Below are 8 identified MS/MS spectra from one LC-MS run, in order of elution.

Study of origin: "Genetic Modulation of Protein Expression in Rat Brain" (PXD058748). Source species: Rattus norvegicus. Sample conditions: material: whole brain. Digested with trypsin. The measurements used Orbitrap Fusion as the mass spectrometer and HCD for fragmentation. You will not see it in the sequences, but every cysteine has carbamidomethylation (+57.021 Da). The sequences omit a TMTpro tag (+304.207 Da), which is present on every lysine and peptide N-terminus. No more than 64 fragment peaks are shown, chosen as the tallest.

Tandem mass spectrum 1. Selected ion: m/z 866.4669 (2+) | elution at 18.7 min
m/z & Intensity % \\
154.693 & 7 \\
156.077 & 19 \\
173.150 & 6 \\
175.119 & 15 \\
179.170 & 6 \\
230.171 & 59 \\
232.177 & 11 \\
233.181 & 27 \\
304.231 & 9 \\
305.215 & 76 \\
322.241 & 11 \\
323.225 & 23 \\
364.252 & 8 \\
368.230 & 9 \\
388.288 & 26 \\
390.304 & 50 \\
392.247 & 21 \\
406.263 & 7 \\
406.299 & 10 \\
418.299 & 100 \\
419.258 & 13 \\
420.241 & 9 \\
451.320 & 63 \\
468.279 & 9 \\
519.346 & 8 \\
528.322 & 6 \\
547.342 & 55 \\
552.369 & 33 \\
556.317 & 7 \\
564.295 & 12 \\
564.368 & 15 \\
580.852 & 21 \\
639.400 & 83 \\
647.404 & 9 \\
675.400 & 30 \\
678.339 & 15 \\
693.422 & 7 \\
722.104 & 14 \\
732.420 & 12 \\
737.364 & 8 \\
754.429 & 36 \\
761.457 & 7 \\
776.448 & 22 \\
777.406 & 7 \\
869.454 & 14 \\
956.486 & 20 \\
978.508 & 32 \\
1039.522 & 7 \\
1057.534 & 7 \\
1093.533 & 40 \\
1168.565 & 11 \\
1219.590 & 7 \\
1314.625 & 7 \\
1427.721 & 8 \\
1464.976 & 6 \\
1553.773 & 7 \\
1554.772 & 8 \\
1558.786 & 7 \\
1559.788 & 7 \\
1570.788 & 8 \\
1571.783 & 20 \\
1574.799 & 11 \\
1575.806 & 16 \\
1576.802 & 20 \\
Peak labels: 305.215 -> intact tag, 390.304 -> a1, 418.299 -> b1, 451.320 -> y1, 519.346 -> a2, 547.342 -> b2, 552.369 -> y2, 639.400 -> y3, 647.404 -> a3, 675.400 -> b3, 754.429 -> y4, 776.448 -> b4, 869.454 -> y5, 956.486 -> y6, 978.508 -> b6, 1039.522 -> y7-H2O, 1057.534 -> y7, 1093.533 -> b7, 1168.565 -> y8-NH3, 1314.625 -> y9
Sequence: LEQTSDDSTK
Match probability: 0.99
Molecular formula: C60[13C]14H124N14[15N]4O28

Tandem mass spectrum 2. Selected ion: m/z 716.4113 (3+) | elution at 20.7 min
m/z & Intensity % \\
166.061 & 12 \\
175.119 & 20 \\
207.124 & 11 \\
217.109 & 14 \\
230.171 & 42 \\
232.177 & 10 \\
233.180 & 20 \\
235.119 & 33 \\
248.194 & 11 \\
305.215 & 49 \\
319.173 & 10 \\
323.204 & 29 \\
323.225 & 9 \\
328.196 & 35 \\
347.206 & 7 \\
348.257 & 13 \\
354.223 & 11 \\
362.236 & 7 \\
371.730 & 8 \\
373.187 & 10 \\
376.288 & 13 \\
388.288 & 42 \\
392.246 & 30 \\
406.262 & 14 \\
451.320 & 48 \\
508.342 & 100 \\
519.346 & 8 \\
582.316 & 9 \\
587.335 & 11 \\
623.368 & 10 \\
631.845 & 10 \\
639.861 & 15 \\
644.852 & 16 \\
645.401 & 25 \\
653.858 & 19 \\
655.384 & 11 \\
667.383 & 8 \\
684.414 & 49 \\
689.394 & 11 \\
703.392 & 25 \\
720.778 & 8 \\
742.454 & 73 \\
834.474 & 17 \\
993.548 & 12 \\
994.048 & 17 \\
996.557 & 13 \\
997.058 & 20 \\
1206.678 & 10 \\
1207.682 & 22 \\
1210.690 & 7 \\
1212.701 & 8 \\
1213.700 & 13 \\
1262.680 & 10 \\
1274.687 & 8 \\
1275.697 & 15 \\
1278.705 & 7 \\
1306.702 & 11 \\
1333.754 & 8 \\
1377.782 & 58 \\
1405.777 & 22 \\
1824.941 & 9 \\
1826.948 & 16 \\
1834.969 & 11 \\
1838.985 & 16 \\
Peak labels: 305.215 -> intact tag, 323.204 -> y3++, 371.730 -> y4++, 373.187 -> int(PFQ), 392.246 -> b1, 451.320 -> y1, 508.342 -> y2, 644.852 -> b9-H2O++, 645.401 -> y3, 653.858 -> b9++, 703.392 -> b10++, 742.454 -> y4, 1306.702 -> b9, 1377.782 -> a10, 1405.777 -> b10
Sequence: SPSRPFQTTVPHGK
Match probability: 0.90
Molecular formula: C84[13C]14H157N23[15N]4O26

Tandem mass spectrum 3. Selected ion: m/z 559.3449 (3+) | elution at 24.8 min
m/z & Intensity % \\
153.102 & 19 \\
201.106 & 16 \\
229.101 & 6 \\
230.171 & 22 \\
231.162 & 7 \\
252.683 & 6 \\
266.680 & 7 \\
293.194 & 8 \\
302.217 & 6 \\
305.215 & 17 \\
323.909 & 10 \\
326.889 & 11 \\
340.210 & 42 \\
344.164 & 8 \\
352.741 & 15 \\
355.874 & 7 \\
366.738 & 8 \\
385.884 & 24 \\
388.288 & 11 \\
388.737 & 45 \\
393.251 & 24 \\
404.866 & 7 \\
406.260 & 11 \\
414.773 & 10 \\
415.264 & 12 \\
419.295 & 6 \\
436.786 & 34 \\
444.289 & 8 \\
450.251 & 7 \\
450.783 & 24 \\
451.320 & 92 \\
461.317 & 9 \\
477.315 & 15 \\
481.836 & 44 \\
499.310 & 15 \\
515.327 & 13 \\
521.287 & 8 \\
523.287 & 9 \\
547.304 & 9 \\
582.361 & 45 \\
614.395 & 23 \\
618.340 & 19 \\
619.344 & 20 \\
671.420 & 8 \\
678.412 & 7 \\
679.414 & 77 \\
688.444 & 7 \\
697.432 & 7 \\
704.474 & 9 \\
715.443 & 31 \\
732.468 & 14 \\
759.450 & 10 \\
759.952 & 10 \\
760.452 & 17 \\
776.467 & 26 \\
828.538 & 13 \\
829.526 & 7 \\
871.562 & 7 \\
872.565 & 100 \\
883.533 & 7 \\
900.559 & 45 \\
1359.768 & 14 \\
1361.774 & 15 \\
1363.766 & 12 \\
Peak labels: 201.106 -> int(PM-CO), 229.101 -> int(PM), 231.162 -> b1++, 266.680 -> b2++, 305.215 -> intact tag, 340.210 -> y3++, 366.738 -> b4++, 388.737 -> y4++, 406.260 -> b5-H2O++, 415.264 -> b5++, 450.783 -> b6++, 451.320 -> y1, 461.317 -> b1, 499.310 -> b7++, 515.327 -> b2-NH3, 582.361 -> y2, 614.395 -> b3-NH3, 679.414 -> y3, 704.474 -> a4, 715.443 -> b4-NH3, 732.468 -> b4, 776.467 -> y4, 829.526 -> b5, 872.565 -> a6, 883.533 -> b6-NH3, 900.559 -> b6
Sequence: RAVTPAPPMK
Match probability: 0.99
Molecular formula: C63[13C]14H132N16[15N]4O18S

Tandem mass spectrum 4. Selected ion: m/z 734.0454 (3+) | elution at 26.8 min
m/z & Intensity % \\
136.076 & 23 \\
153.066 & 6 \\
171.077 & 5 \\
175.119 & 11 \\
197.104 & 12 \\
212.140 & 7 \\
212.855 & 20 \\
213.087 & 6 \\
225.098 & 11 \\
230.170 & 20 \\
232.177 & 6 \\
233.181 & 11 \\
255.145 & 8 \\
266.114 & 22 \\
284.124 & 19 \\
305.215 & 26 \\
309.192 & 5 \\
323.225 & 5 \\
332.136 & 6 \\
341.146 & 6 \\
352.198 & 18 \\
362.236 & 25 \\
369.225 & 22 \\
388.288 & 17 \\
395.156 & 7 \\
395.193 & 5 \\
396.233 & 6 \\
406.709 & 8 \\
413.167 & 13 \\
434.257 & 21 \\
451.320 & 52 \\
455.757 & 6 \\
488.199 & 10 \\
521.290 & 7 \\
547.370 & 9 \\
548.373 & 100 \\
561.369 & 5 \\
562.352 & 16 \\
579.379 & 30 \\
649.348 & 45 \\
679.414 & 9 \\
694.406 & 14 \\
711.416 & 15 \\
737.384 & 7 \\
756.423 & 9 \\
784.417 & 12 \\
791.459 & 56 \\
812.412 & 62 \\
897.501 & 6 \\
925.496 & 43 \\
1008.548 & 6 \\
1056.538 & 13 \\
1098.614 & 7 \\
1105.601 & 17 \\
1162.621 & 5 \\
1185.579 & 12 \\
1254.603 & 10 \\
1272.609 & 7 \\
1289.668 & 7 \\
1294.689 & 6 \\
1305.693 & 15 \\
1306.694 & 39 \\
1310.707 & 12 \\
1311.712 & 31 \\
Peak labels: 136.076 -> imm. Y, 305.215 -> intact tag, 341.146 -> int(PDQ), 396.233 -> y4++, 434.257 -> b1, 451.320 -> y1, 455.757 -> y5-H2O++, 521.290 -> b2, 561.369 -> y2-H2O, 562.352 -> y2-NH3, 579.379 -> y2, 649.348 -> b3, 694.406 -> y3, 784.417 -> a4, 791.459 -> y4, 812.412 -> b4, 897.501 -> a5, 925.496 -> b5, 1056.538 -> b6, 1185.579 -> b7, 1254.603 -> b8-H2O, 1272.609 -> b8
Sequence: ESQYLMESHPDQK
Match probability: 0.99
Molecular formula: C83[13C]14H152N20[15N]4O31S

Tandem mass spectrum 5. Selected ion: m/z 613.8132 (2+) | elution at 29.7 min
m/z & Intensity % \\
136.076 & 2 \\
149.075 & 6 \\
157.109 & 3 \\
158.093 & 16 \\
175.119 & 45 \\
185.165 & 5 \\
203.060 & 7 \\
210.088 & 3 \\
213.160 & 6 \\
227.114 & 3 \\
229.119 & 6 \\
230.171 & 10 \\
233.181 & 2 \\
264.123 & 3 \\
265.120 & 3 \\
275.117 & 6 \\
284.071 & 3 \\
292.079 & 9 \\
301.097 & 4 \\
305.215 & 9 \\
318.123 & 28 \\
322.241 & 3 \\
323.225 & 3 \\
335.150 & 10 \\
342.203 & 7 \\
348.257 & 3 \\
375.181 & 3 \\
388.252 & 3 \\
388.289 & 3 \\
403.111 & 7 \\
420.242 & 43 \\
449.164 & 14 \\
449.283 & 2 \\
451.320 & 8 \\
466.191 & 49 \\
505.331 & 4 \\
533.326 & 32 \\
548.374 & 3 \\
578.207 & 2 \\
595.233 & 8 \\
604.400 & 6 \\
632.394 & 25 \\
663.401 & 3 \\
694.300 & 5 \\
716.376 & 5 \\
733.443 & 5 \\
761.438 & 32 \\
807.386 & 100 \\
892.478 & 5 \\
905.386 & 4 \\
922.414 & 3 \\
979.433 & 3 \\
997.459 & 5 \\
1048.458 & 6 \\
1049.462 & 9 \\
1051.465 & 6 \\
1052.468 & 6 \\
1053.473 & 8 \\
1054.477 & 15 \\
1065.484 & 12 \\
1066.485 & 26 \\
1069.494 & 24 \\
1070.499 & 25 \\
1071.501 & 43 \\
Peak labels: 157.109 -> y1-H2O, 158.093 -> y1-NH3, 175.119 -> y1, 185.165 -> int(LV-CO), 213.160 -> int(LV), 229.119 -> int(VE), 292.079 -> int(MC), 305.215 -> intact tag, 318.123 -> y2-NH3, 335.150 -> y2, 342.203 -> int(LVE), 420.242 -> b1, 449.164 -> y3-NH3, 466.191 -> y3, 505.331 -> a2, 533.326 -> b2, 578.207 -> y4-NH3, 595.233 -> y4, 604.400 -> a3, 632.394 -> b3, 694.300 -> y5, 733.443 -> a4, 761.438 -> b4, 807.386 -> y6, 892.478 -> b5
Sequence: DLVEMCR
Match probability: 0.99
Molecular formula: C44[13C]7H88N12[15N]2O16S2

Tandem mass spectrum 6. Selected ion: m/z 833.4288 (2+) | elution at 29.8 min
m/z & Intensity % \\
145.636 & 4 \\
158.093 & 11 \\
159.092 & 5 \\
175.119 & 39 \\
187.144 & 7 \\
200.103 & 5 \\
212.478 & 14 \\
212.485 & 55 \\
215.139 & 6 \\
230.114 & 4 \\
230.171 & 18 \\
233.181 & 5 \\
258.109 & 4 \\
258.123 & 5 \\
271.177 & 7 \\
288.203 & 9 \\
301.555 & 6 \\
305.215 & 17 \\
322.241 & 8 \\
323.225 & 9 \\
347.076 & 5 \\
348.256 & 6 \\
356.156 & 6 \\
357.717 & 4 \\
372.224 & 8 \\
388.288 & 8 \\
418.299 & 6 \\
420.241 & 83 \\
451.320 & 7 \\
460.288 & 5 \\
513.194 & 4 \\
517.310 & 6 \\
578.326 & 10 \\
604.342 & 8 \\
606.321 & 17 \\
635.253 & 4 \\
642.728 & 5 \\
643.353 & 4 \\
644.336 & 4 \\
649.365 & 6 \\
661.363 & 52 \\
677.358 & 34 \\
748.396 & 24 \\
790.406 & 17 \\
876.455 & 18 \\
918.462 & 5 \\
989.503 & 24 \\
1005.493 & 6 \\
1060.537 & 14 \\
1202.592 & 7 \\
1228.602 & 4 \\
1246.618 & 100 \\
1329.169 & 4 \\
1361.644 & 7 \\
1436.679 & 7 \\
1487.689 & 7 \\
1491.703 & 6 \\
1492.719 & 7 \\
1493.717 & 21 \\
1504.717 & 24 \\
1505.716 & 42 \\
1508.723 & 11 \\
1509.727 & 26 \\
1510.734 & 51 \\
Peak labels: 158.093 -> y1-NH3, 159.092 -> imm. W, 175.119 -> y1, 187.144 -> int(TL-CO), 200.103 -> int(AQ), 215.139 -> int(TL), 230.114 -> int(GAT), 258.109 -> int(QE), 258.123 -> int(WA), 271.177 -> y2-NH3, 288.203 -> y2, 305.215 -> intact tag, 372.224 -> y3-NH3, 420.241 -> b1, 460.288 -> y4, 517.310 -> y5, 578.326 -> a2, 604.342 -> y6, 606.321 -> b2, 643.353 -> y7-H2O, 644.336 -> y7-NH3, 649.365 -> a3, 661.363 -> y7, 677.358 -> b3, 748.396 -> b4, 790.406 -> y8, 876.455 -> b5, 918.462 -> y9, 989.503 -> y10, 1005.493 -> b6, 1060.537 -> y11, 1228.602 -> y12-H2O, 1246.618 -> y12
Sequence: DWAAQEGSGATLR
Match probability: 0.99
Molecular formula: C65[13C]7H113N19[15N]2O24

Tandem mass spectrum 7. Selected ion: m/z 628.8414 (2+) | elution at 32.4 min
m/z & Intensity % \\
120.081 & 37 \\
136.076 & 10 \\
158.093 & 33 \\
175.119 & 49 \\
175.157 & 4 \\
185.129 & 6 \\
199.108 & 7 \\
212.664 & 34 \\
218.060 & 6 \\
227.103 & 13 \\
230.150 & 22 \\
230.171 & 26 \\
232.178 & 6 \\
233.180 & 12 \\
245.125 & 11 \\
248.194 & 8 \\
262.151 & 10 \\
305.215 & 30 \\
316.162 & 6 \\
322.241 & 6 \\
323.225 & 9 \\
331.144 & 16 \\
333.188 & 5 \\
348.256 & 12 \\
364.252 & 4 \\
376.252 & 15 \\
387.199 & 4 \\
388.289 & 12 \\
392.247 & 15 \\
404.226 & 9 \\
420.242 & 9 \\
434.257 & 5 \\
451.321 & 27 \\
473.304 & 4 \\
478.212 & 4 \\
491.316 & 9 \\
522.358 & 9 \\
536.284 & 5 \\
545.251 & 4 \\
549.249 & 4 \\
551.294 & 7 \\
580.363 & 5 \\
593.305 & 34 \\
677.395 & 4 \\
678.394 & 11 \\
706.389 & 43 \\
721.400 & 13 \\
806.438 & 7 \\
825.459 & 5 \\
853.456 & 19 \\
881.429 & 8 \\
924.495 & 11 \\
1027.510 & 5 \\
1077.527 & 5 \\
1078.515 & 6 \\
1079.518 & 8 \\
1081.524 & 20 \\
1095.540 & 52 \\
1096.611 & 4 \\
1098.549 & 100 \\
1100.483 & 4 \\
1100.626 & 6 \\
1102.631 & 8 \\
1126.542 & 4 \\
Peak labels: 120.081 -> imm. F, 158.093 -> y1-NH3, 175.119 -> y1, 245.125 -> y2-NH3, 262.151 -> y2, 305.215 -> intact tag, 316.162 -> y3-NH3, 331.144 -> int(CGL), 333.188 -> y3, 348.256 -> a1, 376.252 -> b1, 387.199 -> y4-NH3, 404.226 -> y4, 478.212 -> int(CGLF), 536.284 -> b2, 551.294 -> y5, 593.305 -> b3, 678.394 -> a4, 706.389 -> b4, 721.400 -> y7, 825.459 -> a5, 853.456 -> b5, 881.429 -> y8, 924.495 -> b6
Sequence: ACGLFAASR
Match probability: 0.99
Molecular formula: C48[13C]7H90N14[15N]2O15S

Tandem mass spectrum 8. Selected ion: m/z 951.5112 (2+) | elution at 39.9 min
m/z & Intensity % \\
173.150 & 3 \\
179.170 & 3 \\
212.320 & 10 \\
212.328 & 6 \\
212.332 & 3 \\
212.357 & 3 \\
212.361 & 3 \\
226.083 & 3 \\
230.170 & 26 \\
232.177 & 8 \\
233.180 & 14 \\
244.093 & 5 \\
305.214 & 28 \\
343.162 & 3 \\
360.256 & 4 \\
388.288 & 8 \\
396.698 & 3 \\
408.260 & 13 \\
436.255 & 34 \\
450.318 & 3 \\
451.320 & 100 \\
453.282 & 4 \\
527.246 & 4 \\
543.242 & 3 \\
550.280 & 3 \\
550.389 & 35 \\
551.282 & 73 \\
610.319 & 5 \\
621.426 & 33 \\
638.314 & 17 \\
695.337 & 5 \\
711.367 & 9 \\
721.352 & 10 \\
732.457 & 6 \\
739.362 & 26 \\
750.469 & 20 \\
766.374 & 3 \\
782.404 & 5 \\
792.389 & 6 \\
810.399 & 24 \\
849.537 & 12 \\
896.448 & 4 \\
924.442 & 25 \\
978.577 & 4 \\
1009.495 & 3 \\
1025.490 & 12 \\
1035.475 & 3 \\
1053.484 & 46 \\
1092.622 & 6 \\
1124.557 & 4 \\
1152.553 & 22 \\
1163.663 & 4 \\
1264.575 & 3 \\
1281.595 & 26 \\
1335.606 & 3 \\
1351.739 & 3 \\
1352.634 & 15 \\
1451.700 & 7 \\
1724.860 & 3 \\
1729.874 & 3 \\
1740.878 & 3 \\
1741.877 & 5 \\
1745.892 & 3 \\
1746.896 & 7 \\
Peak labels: 226.083 -> int(NE-H2O), 244.093 -> int(NE), 305.214 -> intact tag, 343.162 -> int(NEV), 408.260 -> a1, 436.255 -> b1, 451.320 -> y1, 550.389 -> y2, 551.282 -> b2, 610.319 -> a3, 621.426 -> y3, 638.314 -> b3, 711.367 -> a4, 721.352 -> b4-H2O, 732.457 -> y4-H2O, 739.362 -> b4, 750.469 -> y4, 782.404 -> a5, 792.389 -> b5-H2O, 810.399 -> b5, 849.537 -> y5, 896.448 -> a6, 924.442 -> b6, 978.577 -> y6, 1025.490 -> a7, 1035.475 -> b7-H2O, 1053.484 -> b7, 1092.622 -> y7, 1124.557 -> a8, 1152.553 -> b8, 1163.663 -> y8, 1264.575 -> b9-NH3, 1281.595 -> b9, 1335.606 -> b10-NH3, 1351.739 -> y10, 1352.634 -> b10, 1451.700 -> b11
Sequence: MDSTANEVEAVK
Match probability: 0.99
Molecular formula: C68[13C]14H138N16[15N]4O28S